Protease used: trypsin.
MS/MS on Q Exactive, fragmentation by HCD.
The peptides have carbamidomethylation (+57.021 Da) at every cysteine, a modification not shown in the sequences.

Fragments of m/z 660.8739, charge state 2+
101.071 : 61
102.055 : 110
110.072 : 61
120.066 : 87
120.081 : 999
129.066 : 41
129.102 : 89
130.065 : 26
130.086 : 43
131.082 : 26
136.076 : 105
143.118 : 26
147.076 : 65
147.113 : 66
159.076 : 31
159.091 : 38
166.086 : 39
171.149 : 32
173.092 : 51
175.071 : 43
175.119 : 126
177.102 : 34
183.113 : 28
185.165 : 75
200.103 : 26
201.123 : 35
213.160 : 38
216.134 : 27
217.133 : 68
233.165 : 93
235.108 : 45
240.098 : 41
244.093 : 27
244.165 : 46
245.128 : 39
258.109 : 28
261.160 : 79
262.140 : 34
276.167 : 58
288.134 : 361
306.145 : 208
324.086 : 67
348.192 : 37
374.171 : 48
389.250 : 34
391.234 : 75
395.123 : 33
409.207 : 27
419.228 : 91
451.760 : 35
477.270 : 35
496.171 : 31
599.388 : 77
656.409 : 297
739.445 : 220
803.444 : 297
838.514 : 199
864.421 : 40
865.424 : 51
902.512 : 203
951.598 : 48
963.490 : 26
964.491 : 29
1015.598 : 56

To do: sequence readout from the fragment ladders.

Given a precursor m/z of 660.8739 and a charge of 2+, the neutral mass equals 1319.733 Da.

From the C-terminus, the y series, with water plus one proton (19.018) as its origin:
y1 175.119: +156.101 = R
y2 276.167: +101.048 = T
y3 389.250: +113.083 = L/I
y5 599.388: +210.138 = perhaps L/I + P (order unknown)
y6 656.409: +57.021 = G
y7 803.444: +147.035 = M(+15.99)
y8 902.512: +99.068 = V
y9 1015.598: +113.086 = L/I
The gap from the last y ion to the whole peptide (MH+) is 305.14, which corresponds to a gap of unknown composition

b ions read from the N-terminal end; the starting point is a proton (1.007):
b2 159.076: +158.069 = perhaps A + S, or G + T (order unknown)
b3 306.145: +147.069 = F
b4 419.228: +113.083 = L/I

From these steps alone: [158.069 Da]FLVM(+15.99)G[210.138 Da]LTR. I and L are not distinguished.

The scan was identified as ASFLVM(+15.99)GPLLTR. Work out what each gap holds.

158.069 Da is AS, whose residues add up to 158.069.
210.138 Da is PL, whose residues add up to 210.137.
Whole peptide: calculated 1319.727 Da, measured 1319.733.

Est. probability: 0.99
Fragment matches: imm. F at 120.081, b3-H2O+ at 288.134, y6+ at 656.409, y7+ at 803.444, y7-CH4SO+ at 739.445, b3+ at 306.145, y8+ at 902.512, y8-CH4SO+ at 838.514, y1+ at 175.119, FL-CO internal at 233.165, b4+ at 419.228, FL internal at 261.160, y5+ at 599.388, LV-CO internal at 185.165, a4+ at 391.234, y2+ at 276.167, y9+ at 1015.598, y9-CH4SO+ at 951.598, SF internal at 235.108, LV internal at 213.160, SFL internal at 348.192, y8++ at 451.760, y3+ at 389.250, b2+ at 159.076, a2+ at 131.082